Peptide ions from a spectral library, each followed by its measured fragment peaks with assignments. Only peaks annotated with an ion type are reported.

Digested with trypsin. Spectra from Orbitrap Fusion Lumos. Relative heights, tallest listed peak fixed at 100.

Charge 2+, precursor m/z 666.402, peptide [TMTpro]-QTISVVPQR
[
175.119  51 y1
286.151  10 y2-NH3
305.214  21 cleaved tag
383.203  100 y3-NH3
400.229  73 y3
405.279  16 a1
433.272  52 b1
499.298  24 y4
534.320  41 b2
647.404  33 b3
657.397  16 precursor-H2O++
657.890  19 precursor-NH3++
685.397  49 y6
716.425  33 b4-H2O
734.436  59 b4
798.481  25 y7
815.494  30 b5-H2O
833.504  81 b5
899.530  72 y8
932.572  91 b6
]
Match confidence: 99%

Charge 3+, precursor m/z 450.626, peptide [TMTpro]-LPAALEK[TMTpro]
[
215.139  5 int LE-CO
226.163  4 y1++
243.133  3 int LE
281.679  6 y2-H2O++
305.213  16 cleaved tag
390.302  13 a1
418.297  100 b1
434.293  4 y1-NH3
515.349  5 b2
558.392  10 a3
562.351  14 y2-H2O
580.361  60 y2
586.386  69 b3
629.429  10 a4
657.424  71 b4
693.444  11 y3
764.481  2 y4
770.509  4 b5
]
Match confidence: 95%

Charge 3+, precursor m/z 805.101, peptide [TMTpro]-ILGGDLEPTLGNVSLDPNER
[
171.113  6 int LG
181.097  10 int PT-H2O
199.108  6 int PT
343.161  3 int LGGD
369.213  4 int PTLG
390.303  5 a1
418.298  20 b1
483.255  6 int PTLGN
498.229  7 y4-NH3
515.257  100 y4
531.382  15 b2
582.323  5 int PTLGNV
588.403  5 b3
630.283  9 y5
645.425  4 b4
706.361  3 y13++
743.367  8 y6
760.452  66 b5
830.399  35 y7
873.535  28 b6
929.468  9 y8
974.581  9 a7
1002.578  75 b7
1043.510  8 y9
1100.532  31 y10
1182.667  4 b9-H2O
1213.612  8 y11
1411.717  14 y13
]
Match confidence: 99%

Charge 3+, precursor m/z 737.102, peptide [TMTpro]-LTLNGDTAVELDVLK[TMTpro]
[
229.118  12 int VE
305.214  11 cleaved tag
340.150  7 int ELD-H2O
358.161  7 int ELD
418.298  35 b1
451.319  100 y1
519.345  22 b2
564.403  80 y2
632.430  28 b3
663.474  21 y3
746.472  20 b4
778.499  25 y4
803.492  6 b5
891.583  9 y5
918.521  19 b6
1001.552  8 b7-H2O
1019.568  13 b7
1073.587  6 b8-NH3
1090.607  29 b8
1189.675  9 b9
]
Match confidence: 99%